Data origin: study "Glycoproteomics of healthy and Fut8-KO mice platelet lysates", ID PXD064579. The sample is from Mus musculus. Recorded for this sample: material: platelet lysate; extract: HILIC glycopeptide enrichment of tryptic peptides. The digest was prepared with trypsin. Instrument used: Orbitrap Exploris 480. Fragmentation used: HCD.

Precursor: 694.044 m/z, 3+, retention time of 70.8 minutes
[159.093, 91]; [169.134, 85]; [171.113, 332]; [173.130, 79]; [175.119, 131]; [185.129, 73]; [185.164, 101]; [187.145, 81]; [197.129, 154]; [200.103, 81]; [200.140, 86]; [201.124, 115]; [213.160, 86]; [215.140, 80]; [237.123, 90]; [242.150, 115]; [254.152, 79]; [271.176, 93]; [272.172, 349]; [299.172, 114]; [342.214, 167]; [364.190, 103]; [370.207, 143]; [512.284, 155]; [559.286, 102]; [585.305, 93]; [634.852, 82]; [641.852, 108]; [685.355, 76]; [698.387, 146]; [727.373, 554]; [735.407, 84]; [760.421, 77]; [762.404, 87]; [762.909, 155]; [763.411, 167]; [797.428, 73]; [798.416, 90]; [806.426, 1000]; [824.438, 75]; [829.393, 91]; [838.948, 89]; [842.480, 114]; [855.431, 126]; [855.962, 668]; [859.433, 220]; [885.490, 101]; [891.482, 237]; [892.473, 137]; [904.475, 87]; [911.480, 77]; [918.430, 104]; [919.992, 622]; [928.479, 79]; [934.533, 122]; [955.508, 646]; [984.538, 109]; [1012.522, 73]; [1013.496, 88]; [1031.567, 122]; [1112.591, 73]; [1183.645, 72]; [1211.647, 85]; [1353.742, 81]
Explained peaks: y(1) +R 175.119; y(2) +P 272.172; y(5) +SAE 559.286; y(7) +PA 727.373; y(7)^2+ 364.190; y(8) +Q 855.431; y(10) +SA 1013.496; y(11)^2+ +R 585.305; y(12)^2+ +L 641.852; y(13)^2+ +L 698.387; y(14)^2+ +E 762.909; y(15)^2+ +S 806.426; y(16)^2+ +V 855.962; y(17)^2+ +A 891.482; y(18)^2+ +G 919.992; y(19)^2+ +A 955.508; b(2) +GL 171.113; b(3) +A 242.150; b(4) +G 299.172; b(5) +A 370.207; b(8) +VSE 685.355; b(14) 1353.742; y(15)-18^2+ 797.428; y(18)-17^2+ 911.480; a(4) 271.176; a(5) 342.214; internal LA 185.129; internal AQ 200.103; y(14)^2+ isotope 763.411
Match: GLAGAVSELLRSAQPASAEPR - 99%
Elemental formula: C88H150N28O30; Calculated mass: 2079.1073 Da; Observed mass: 2079.110 Da; Stretches of unproven order: G1-L2, S12-A13, P15-A16, S17-E19